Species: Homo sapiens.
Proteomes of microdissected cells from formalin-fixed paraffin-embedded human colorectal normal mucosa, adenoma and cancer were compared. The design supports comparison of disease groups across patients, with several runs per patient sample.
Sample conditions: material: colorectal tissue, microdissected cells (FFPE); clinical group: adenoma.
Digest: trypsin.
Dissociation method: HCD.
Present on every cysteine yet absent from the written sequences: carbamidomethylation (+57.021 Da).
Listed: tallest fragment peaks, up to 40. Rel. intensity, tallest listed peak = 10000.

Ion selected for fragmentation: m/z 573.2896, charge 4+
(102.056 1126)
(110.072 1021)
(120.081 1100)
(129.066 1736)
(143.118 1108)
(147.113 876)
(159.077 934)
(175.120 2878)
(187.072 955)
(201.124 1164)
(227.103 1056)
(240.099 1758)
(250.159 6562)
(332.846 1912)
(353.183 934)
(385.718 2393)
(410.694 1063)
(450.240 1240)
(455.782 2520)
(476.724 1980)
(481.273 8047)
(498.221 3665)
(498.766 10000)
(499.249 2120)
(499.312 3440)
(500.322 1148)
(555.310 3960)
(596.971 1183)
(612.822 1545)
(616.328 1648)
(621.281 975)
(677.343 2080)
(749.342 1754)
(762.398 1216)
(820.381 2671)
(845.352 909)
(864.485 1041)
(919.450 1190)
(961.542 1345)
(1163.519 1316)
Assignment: EQLMHQAVEDLPEGVDPARR 99%
Mods: none
Explained intensity: 69%
Bond coverage: 10 of 19
Protein match: Villin-like protein (VILL, O15195)
Position in protein: 799-818
Protein's organism: Homo sapiens
Measured neutral mass: 2289.129 Da
Stretches of unproven order: E1-M4, H5-Q6, A7-V8, G14-D16, P17-R19
Fragment matches: {"102.056": "a1", "110.072": "imm H", "159.077": "internal-EG-28", "175.120": "y1", "187.072": "internal-EG", "227.103": "internal-PE", "240.099": "b2-18", "250.159": "y4^2+", "332.846": "y9^3+", "353.183": "b3-18", "385.718": "y7^2+", "410.694": "b7-18^2+", "450.240": "y8^2+", "498.221": "internal-PEGVD", "498.766": "y9^2+", "499.312": "y4", "555.310": "y10^2+", "596.971": "y16^3+", "612.822": "y11^2+", "621.281": "b5-18", "677.343": "y12^2+", "749.342": "b6-18", "762.398": "y14^2+", "820.381": "b7-18", "919.450": "b8-18", "1163.519": "b10-18"}